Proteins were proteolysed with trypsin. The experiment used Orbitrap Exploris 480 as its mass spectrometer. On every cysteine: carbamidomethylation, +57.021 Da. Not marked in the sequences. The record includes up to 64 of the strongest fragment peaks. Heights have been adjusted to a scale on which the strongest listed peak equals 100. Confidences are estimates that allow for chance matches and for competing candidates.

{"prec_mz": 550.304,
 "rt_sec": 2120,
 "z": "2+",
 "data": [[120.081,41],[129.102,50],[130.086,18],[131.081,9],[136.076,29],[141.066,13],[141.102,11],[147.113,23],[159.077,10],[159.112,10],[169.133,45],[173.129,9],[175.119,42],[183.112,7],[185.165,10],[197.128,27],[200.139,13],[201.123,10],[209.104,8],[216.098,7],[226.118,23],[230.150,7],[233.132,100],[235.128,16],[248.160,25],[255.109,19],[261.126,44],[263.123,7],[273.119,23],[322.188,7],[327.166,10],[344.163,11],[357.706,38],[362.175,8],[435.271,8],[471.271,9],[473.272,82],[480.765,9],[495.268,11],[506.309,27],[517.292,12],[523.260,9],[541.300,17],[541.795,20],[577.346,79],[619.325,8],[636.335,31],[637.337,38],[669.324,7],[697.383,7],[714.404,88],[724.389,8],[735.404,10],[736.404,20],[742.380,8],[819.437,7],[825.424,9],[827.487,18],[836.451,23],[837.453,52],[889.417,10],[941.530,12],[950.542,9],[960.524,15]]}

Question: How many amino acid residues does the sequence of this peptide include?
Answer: Peptide length = 10 residues.

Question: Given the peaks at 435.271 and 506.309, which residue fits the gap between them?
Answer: A gap of 71.038 fits alanine (A), residue mass 71.037.

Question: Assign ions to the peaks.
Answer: 175.119 (y1 +R), 322.188 (y2 +F), 435.271 (y3 +L), 506.309 (y4 +A), 577.346 (y5 +A), 714.404 (y6 +H), 357.706 (y6++), 827.487 (y7 +L), 941.530 (y8 +N), 471.271 (y8++), 159.077 (b2 +GT), 273.119 (b3 +N), 523.260 (b5 +LH), 697.383 (y6-NH3), 141.066 (b2-H2O), 255.109 (b3-H2O), 131.081 (a2), 495.268 (a5), 541.300 (precursor-H2O++), 541.795 (precursor-NH3++), 120.081 (F immonium)

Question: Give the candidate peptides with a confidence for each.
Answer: GTNLHAALFR, 99%

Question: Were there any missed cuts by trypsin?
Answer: Zero missed sites.

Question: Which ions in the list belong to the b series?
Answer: b2, b3 and b5.

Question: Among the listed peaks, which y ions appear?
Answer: y1, y2, y3, y4, y5, y6, y7 and y8.